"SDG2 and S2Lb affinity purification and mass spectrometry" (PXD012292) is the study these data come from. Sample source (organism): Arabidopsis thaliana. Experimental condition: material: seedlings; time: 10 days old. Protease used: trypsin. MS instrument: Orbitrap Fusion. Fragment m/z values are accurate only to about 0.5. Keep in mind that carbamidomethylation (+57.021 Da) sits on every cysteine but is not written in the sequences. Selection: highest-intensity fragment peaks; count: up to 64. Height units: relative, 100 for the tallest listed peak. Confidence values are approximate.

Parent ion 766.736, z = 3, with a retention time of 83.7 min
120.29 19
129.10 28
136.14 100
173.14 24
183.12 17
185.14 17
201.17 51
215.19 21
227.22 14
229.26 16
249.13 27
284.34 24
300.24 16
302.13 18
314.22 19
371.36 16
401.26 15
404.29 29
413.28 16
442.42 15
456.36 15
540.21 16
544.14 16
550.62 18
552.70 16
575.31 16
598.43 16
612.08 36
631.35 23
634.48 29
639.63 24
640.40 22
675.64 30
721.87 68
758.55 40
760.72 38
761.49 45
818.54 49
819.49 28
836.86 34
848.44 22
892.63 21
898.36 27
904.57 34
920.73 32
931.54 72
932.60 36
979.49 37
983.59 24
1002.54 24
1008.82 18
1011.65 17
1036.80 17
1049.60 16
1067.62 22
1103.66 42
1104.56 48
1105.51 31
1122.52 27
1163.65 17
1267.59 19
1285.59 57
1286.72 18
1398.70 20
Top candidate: AEIVKDTFYQTALDDAISLGK
Confidence: high
Alternative assignments: -
Modified residues: none
Elemental formula: C103H164N24O35
Monoisotopic mass: 2297.1791 Da
Intensity explained: 42%
Cleavages seen: 10 of 20
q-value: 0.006
Observed mass: 2297.186 Da
Order not fixed by the main ion series: A1-E2, K5-F8, D14-I17, S18-K21
Identified fragments: y4 404.29 | y8 818.54 | y9 931.54 | y10 1002.54 | y11 1103.66 | y11 2+ 552.70 | b2 201.17 | b3 314.22 | b4 413.28 | b8 904.57 | b9 1067.62 | b10 2+ 598.43 | y1-H2O 129.10 | y3-NH3 300.24 | b2-H2O 183.12 | b12-H2O 2+ 675.64 | a2 173.14 | y19 2+ or b9-H2O 1049.60 | prec-H2O 3+ 760.72 | immonium F 120.29 | immonium Y 136.14 | y8 isotope 819.49 | y9 isotope 932.60